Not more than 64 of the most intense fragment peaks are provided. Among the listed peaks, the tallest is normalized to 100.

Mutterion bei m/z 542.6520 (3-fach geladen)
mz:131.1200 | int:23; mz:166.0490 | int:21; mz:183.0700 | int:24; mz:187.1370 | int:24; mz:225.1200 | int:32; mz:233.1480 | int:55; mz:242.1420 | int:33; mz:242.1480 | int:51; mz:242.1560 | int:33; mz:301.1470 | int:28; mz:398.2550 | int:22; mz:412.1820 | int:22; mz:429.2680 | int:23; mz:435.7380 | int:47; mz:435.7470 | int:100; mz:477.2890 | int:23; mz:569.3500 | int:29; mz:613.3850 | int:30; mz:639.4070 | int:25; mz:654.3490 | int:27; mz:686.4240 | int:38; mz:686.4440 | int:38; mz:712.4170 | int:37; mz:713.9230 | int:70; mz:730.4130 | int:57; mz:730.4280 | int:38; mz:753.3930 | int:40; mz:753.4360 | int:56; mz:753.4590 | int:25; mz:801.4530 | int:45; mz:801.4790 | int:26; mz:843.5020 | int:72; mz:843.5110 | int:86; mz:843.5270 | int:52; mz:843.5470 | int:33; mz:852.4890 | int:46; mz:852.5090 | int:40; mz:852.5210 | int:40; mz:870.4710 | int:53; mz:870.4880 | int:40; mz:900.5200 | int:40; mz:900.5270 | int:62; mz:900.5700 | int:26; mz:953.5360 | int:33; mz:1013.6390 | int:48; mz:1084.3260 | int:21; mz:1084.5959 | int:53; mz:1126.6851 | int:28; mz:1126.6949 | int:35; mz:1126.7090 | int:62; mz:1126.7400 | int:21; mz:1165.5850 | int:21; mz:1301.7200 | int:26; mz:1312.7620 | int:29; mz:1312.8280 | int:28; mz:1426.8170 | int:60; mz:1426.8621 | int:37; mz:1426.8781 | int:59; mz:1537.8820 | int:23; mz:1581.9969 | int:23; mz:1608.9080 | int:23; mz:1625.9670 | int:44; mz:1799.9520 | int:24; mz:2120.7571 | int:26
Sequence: AQNSVIIVDKNGRLV
Confidence: 90%
Close rivals: nothing close
Modifications: none
Formula: C70H124N22O22
Calculated monoisotopic mass: 1624.9261 Da
Error: +5.0 ppm
Intensity explained: 12%
Source protein: Transferrin receptor protein 1 (TFRC, P02786)
Protein's organism: Homo sapiens
Identified fragments: [(613.39, "y11++"), (686.42, "y6"), (713.92, "y13++"), (801.45, "y7"), (900.53, "y8"), (1126.69, "y10"), (1537.88, "y14-NH3")]

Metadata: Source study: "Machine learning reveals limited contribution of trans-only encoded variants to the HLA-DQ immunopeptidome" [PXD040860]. Organism of origin: Homo sapiens. Sample conditions: run type: fraction series; strain: IHW09023; material: HLA-homozygous B lymphoblastoid cells; medium: RPMI with 15% fetal bovine serum and sodium pyruvate; extract: HLA-DQ-bound peptides (SPVL3 antibody affinity eluate); fraction: RP-HPLC fraction 20. Undigested sample; no protease applied. Acquired on TripleTOF 5600.